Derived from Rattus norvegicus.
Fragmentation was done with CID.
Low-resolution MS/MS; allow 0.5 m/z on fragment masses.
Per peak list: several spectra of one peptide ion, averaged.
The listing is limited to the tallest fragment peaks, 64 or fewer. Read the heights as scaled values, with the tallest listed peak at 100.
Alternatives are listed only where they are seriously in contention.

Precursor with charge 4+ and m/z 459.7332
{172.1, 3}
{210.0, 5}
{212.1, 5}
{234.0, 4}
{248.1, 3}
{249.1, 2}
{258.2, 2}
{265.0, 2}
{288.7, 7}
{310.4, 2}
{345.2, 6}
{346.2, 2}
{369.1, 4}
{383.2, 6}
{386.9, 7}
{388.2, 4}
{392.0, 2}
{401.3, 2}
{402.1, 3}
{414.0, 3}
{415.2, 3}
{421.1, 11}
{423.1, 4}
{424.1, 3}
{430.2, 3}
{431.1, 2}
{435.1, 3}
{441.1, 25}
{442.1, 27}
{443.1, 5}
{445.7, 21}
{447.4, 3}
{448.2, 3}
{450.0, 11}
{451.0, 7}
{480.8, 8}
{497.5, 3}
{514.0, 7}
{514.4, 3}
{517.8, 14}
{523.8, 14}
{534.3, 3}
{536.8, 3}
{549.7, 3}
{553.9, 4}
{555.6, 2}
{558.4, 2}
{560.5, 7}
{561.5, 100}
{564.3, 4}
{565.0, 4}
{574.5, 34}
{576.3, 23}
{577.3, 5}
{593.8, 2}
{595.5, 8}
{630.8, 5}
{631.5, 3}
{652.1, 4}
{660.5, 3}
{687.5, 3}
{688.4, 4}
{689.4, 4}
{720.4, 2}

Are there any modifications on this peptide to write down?
No.

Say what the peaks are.
576.3  y(5)
595.5  y(10)²⁺
523.8  y(13)³⁺ +EHL
561.5  y(14)³⁺ +L
534.3  b(5)
574.5  b(10)²⁺
421.1  b(11)³⁺ +I
517.8  y(13)-H2O³⁺
577.3  y(5) iso1

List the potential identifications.
1) GPLEHLYSLHIPNCDK (prob. 99%)

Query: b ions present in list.
b5, b10 and b11.

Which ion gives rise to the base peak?
m/z 561.5, ion y(14)³⁺, the last 14 residues (LEHLYSLHIPNCDK), charge 3+.